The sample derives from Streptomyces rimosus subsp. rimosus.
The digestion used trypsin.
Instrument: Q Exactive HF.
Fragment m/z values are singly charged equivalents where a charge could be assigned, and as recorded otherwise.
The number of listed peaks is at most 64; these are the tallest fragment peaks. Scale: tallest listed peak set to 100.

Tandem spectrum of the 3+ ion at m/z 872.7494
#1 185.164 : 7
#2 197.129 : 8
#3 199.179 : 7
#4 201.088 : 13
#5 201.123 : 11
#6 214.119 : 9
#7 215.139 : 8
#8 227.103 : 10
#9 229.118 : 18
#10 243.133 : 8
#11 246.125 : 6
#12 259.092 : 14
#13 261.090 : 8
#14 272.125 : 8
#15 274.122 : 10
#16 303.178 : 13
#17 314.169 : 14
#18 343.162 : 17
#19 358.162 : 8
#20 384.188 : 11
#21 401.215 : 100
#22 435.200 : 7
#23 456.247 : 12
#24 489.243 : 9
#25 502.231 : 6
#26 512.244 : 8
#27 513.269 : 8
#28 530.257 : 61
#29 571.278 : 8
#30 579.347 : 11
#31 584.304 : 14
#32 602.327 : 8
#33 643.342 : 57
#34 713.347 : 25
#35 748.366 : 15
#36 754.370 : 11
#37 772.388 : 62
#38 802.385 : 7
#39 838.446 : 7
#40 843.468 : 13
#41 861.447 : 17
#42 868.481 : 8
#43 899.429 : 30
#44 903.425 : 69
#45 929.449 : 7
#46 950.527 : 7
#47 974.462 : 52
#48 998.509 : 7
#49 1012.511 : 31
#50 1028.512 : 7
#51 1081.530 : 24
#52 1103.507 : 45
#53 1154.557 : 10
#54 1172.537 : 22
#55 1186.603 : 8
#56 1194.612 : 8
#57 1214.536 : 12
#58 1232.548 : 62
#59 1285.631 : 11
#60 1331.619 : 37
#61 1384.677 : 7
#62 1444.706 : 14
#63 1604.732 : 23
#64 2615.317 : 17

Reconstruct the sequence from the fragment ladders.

A precursor at m/z 872.7494 with charge 3+ means a neutral mass of 2615.226 Da.

The y series is read from the C-terminus and starts from water plus a proton (19.018):
y(n) 401.215: +382.197 = a gap, left open
y(n) 530.257: +129.042 = E
y(n) 643.342: +113.085 = L/I
y(n) 772.388: +129.046 = E
y(n) 903.425: +131.037 = M
y(n) 974.462: +71.037 = A
y(n) 1103.507: +129.045 = E
y(n) 1232.548: +129.041 = E
y(n) 1331.619: +99.071 = V
y(n) 1444.706: +113.087 = L/I
y(n) 1604.732: +160.026 = C(+57.02)
The last y ion falls 1011.50 short of MH+, which corresponds to a gap, left open

We read the b series from the N-terminus, starting from a proton (1.007):
b(n) 214.119: +213.112 = perhaps G + R, or N + V (order unknown)
b(n) 343.162: +129.043 = E
b(n) 456.247: +113.085 = L/I
b(n) 513.269: +57.022 = G
b(n) 584.304: +71.035 = A
b(n) 713.347: +129.043 = E
b(n) 899.429: +186.082 = W
b(n) 1012.511: +113.082 = L/I
b(n) 1172.537: +160.026 = C(+57.02)
b(n) 1285.631: +113.094 = L/I

That gives (213.112 Da)ELGAEWLC(+57.02)LVEEAMELE(382.197 Da); these steps do not settle the rest. L = Leu or Ile.

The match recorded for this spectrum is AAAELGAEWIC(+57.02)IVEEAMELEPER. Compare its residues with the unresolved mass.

213.112: AAA, 213.111 by calculation
382.197: PER, 382.196 by calculation
The peptide's calculated mass is 2615.225 Da.

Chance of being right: 0.99
Peak identities: y3 = 401.215, y7 = 903.425, y6 = 772.388, y10 = 1232.548, y4 = 530.257, y5 = 643.342, y8 = 974.462, y9 = 1103.507, y11 = 1331.619, b10 = 1012.511, b9 = 899.429, b8 = 713.347, y13 = 1604.732, b11 = 1172.537, internal-VE = 229.118, b4 = 343.162, b7 = 584.304, y12 = 1444.706, internal-EE = 259.092, internal-AEL = 314.169, internal-AE = 201.088, b5 = 456.247, y10-H2O = 1214.536, y6-H2O = 754.370, b12 = 1285.631, y3-NH3 = 384.188, internal-VE-CO = 201.123, internal-EP = 227.103, internal-IC(+57.02) = 274.122, b3 = 214.119, internal-EL = 243.133, y4-H2O = 512.244, internal-EL-CO = 215.139, internal-VEE = 358.162, internal-ME = 261.090, b6 = 513.269, internal-AAE = 272.125, internal-IC(+57.02)-CO = 246.125, internal-C(+57.02)IVE = 502.231